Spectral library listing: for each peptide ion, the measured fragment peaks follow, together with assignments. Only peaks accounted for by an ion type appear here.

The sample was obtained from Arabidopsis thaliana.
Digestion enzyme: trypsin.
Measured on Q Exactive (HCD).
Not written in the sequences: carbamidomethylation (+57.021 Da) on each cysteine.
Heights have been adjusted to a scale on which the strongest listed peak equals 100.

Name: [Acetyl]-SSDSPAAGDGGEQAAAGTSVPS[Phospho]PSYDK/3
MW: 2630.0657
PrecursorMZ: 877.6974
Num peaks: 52
199.0715 10 b2-H2O
203.0666 16 int. SD
240.1344 12 int. PAA
244.0935 4 int. AGD
256.1291 4 int. SPA
262.1399 10 y2
272.0883 4 int. SDS-H2O
290.0984 19 int. SDS
314.0987 26 b3-H2O
327.1672 5 int. SPAA
332.1091 33 b3
372.1530 3 int. GGEQ
391.1465 15 a4
401.1308 15 b4-H2O
412.1827 11 int. PAAGD
419.1411 59 b4
425.2053 4 y3
437.1732 14 y7++
498.1831 12 b5-H2O
516.1942 8 b5
569.2193 9 b6-H2O
587.2307 28 b6
591.2777 3 y5-H2O
609.2886 26 y5
640.2571 8 b7-H2O
658.2684 21 b7
715.2905 4 b8
727.2328 5 int. PS[Phospho]PSYD
775.3629 69 y7-H3PO4
776.2860 4 y6
873.3395 100 y7
874.4329 4 y8-H3PO4
961.4695 7 y9-H3PO4
972.4053 12 y8
978.4046 8 y20-H2O++
987.4078 10 y20++
1013.9310 4 y21-H2O++
1057.9852 13 y23-H3PO4++
1059.4343 15 y9
1097.9683 13 y23-H2O++
1101.4969 6 y24-H3PO4++
1106.9739 34 y23++
1119.5350 12 y11-H3PO4
1160.4908 6 y10
1190.5660 6 y12-H3PO4
1199.4950 8 y11-H2O
1217.5094 28 y11
1261.6176 4 y13-H3PO4
1270.5391 5 y12-H2O
1272.5081 5 b14
1288.5465 16 y12
1359.5886 9 y13
Confidence: 98%

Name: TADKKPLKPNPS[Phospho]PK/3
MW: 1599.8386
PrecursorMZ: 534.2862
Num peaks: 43
173.0923 11 b2
212.1031 4 int. PN
226.1549 4 y2-H2O
244.1296 6 int. DK
244.1656 24 y2
257.1969 2 int. KK
288.1187 4 b3
311.1706 4 y6-H3PO4++
339.2389 3 int. KPL
360.1600 10 y6++
372.2236 2 int. DKK
410.2394 6 y4-H3PO4
416.2131 2 b4
438.5851 1 y11+++
441.7739 17 b8++
467.3328 1 int. KKPL
476.9249 3 y12+++
480.2878 4 y9-H3PO4++
500.6044 4 y13+++
500.9372 4 y13+++ M+1
501.6279 100 precursor-H3PO4+++
508.2146 3 y4
528.2830 2 precursor-H2O+++
528.6157 3 precursor-NH3+++
529.2775 5 y9++
544.3123 5 b5
547.3221 2 b10++
593.3232 4 y10++
608.3803 3 y11-H3PO4++
621.3359 11 y6-H3PO4
630.3589 19 b12-H3PO4++
657.3727 4 y11++
665.8961 11 y12-H3PO4++
679.3469 2 b12++
701.4126 3 y13-H3PO4++
714.8872 6 y12++
715.3856 6 y12++ M+1
719.3129 14 y6
754.4475 2 b7
882.5428 3 b8
959.5692 5 y9-H3PO4
1057.5470 2 y9
1428.7723 1 y12
Confidence: 99%

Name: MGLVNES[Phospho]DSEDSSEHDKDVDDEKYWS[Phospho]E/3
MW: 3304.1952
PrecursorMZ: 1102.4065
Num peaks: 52
270.1810 4 int. GLV
274.1585 3 a3
302.1535 50 b3
315.0584 4 y2
373.2272 13 a4
401.2216 10 b4
403.1607 8 y3-H3PO4
498.2364 4 b5-NH3
501.1381 6 y3
515.2667 2 b5
566.2229 6 y4-H3PO4
627.2802 3 b6-NH3
644.3055 3 b6
664.2013 4 y4
694.3184 3 y5-H3PO4
792.2947 4 y5
823.3632 5 y6-H3PO4
824.3552 2 y13-H3PO4++
921.3384 4 y6
938.3842 4 y7-H3PO4
975.9110 5 y16-H3PO4++
1002.0237 3 y24+++
1024.8955 4 y16++
1025.3975 9 y16++ M+1
1028.3865 3 b18++
1033.4138 2 y17-H3PO4++
1036.3663 5 y7
1069.7499 45 precursor-H3PO4+++
1070.0822 100 precursor-H3PO4+++ M+1
1077.9038 4 b19++
1096.4015 3 precursor-H2O+++
1096.7397 12 precursor-NH3+++
1097.9285 2 y18-H3PO4++
1135.4301 4 b20++
1141.4561 5 y19-H3PO4++
1151.3937 2 y8
1152.4851 2 y9-H3PO4
1190.4468 4 y19++
1192.9351 3 b21++
1198.9625 2 y20-H3PO4++
1238.9694 2 y20-H2O++
1248.4668 4 b22-H2O++
1250.4702 2 y9
1257.4492 3 b11
1282.4651 6 y21-H3PO4++
1331.4613 4 y21++
1386.9923 2 y22-H2O++
1404.0150 12 y23-H3PO4++
1404.5190 25 y23-H3PO4++ M+1
1452.9994 6 y23++
1496.0718 3 b25++
1502.5315 2 y24++
Confidence: 99%